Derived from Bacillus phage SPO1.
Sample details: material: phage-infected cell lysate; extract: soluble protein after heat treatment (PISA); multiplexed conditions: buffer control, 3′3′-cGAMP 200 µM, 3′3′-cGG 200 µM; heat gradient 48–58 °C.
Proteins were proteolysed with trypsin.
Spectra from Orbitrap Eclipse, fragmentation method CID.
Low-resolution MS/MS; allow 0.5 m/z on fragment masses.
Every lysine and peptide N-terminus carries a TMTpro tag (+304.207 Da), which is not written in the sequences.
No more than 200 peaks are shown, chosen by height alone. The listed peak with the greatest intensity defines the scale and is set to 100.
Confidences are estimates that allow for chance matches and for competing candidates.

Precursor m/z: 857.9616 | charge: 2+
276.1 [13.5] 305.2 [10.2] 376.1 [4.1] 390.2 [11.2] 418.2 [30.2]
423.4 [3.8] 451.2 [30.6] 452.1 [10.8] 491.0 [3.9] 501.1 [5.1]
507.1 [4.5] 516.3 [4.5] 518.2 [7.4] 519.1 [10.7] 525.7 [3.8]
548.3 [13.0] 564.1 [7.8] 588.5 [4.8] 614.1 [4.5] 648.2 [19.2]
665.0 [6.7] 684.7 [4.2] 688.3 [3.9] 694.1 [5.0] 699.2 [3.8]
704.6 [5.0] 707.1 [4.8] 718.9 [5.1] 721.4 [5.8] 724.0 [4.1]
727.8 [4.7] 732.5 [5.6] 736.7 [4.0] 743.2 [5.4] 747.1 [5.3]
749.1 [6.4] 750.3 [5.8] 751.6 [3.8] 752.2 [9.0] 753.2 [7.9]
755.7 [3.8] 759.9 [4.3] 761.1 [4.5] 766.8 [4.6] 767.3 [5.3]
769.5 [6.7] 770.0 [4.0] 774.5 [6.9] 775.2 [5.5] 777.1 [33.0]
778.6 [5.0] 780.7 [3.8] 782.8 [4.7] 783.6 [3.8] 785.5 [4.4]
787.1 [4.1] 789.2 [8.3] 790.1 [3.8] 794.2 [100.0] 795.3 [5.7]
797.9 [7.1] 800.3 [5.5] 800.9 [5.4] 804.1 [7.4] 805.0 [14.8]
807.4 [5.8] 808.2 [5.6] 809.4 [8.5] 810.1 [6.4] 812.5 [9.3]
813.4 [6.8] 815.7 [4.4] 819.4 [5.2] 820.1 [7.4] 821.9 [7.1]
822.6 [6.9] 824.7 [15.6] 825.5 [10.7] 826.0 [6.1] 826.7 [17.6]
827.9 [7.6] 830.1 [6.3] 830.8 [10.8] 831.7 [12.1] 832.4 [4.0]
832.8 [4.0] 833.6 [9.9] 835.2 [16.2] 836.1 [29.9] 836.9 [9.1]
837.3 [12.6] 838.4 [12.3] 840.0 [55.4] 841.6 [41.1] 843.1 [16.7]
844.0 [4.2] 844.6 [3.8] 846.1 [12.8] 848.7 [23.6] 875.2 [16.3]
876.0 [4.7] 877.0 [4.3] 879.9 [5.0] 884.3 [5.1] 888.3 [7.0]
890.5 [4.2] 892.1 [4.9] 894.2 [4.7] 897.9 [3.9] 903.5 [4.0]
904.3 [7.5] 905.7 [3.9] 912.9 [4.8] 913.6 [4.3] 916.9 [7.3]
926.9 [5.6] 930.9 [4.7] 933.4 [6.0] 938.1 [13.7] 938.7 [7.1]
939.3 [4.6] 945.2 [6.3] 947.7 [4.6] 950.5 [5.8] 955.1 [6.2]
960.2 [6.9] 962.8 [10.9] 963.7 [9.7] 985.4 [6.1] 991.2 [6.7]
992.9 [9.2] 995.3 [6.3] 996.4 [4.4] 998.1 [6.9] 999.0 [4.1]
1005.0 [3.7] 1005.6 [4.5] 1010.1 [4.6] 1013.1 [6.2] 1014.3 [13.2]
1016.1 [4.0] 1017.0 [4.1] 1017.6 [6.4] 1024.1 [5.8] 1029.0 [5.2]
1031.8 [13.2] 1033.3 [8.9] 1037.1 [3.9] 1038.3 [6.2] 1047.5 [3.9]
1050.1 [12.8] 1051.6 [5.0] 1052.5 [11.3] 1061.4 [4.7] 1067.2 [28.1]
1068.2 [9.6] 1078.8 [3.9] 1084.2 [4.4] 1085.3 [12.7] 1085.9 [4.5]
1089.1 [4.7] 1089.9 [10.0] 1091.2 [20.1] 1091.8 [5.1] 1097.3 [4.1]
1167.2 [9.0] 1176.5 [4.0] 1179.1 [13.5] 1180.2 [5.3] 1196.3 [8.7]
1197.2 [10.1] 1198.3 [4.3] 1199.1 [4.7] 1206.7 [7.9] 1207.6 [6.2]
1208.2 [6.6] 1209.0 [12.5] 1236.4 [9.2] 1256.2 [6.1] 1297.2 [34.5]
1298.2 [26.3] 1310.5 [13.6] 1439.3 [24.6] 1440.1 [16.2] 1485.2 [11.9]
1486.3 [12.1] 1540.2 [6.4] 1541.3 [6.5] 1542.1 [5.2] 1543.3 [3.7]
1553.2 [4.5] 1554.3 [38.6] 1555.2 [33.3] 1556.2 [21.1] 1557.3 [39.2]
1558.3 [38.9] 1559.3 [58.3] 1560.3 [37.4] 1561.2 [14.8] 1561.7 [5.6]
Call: LTEESVSFLETR
Est. probability: 99%
Calculated monoisotopic mass: 1713.9110 Da
Precursor error: -1.4 ppm
Bonds covered: 9 of 11
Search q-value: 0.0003
Order taken from the database: S5-V6, T11-R12
Peak identities:
276.1	y2
665.0	y5
752.2	y6
938.1	y8
1067.2	y9
1196.3	y10
1297.2	y11
418.2	b1
519.1	b2
648.2	b3
777.1	b4
1197.2	b8
1310.5	b9
846.1	b5-H2O
945.2	b6-H2O
749.1	a4
836.1	a5
1050.1	b7 or y9-NH3
848.7	precursor-H2O 2+
1068.2	y9 isotope
1198.3	b8 isotope
1298.2	y11 isotope